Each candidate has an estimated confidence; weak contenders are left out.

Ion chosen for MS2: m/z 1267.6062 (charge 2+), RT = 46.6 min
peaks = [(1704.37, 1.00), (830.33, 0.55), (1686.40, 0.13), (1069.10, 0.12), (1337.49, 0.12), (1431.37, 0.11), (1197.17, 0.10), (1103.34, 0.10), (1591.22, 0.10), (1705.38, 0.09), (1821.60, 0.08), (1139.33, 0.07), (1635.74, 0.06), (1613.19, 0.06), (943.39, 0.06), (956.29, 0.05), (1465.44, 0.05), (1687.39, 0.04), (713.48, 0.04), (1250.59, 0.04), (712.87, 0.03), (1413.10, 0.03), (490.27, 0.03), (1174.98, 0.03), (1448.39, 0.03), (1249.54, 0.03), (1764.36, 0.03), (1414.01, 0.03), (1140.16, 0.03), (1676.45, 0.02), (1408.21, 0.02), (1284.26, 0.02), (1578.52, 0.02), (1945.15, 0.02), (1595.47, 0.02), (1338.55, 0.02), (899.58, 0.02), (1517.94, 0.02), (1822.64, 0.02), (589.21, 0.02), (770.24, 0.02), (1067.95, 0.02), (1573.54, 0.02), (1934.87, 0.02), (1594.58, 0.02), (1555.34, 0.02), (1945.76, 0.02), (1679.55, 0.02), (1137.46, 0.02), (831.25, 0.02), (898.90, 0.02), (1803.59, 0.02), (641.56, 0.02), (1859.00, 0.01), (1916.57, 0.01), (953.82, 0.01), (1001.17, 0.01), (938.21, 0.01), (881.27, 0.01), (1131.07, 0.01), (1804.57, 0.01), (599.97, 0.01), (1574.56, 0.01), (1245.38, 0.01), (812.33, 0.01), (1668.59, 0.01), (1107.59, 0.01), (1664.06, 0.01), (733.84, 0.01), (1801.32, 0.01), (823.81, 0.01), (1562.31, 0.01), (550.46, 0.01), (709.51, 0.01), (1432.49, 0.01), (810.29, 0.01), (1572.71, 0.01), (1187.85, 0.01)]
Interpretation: AADAAEAIGEGLQSFC(cam)IPGSVADER
P(correct): 90%
PTMs: carbamidomethylation on C16 | Precursor mass error: +8.8 ppm | Intensity explained: 75% | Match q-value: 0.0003 | Source protein: GGGtGRT protein (Amuc_1903, B2UNK1) | Location: 74-98 | Neutral mass: 2533.198 Da | Order not fixed by the main ion series: A1-I8, G9-E10, P18-V21, A22-R25
Peak identities: [(490.27, "y(4)"), (830.33, "y(8)"), (943.39, "y(9)"), (1103.34, "y(10)"), (1250.59, "y(11)"), (1337.49, "y(12)"), (1465.44, "y(13)"), (1578.52, "y(14)"), (1635.74, "y(15)"), (1821.60, "y(17)"), (956.29, "b(11)"), (1069.10, "b(12)"), (1197.17, "b(13)"), (1284.26, "b(14)"), (1431.37, "b(15)"), (1591.22, "b(16)"), (1704.37, "b(17)"), (1448.39, "y(13)-17"), (1686.40, "b(17)-18"), (831.25, "y(8) iso1"), (1338.55, "y(12) iso1"), (1432.49, "b(15) iso1"), (1687.39, "b(17)-18 iso1"), (1705.38, "b(17) iso1"), (1822.64, "y(17) iso1")]

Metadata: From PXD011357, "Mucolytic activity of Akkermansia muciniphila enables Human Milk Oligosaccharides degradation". The sample comes from Akkermansia muciniphila ATCC BAA-835. Sample details: strain: Muc T (ATCC BAA-835); material: cells; genotype: wild type; medium: basal medium with 0.5% purified mucin; time: 15 h. Protein cleavage by trypsin. Spectra from LTQ Orbitrap, fragmentation method CID. Fragment m/z values are accurate only to about 0.5.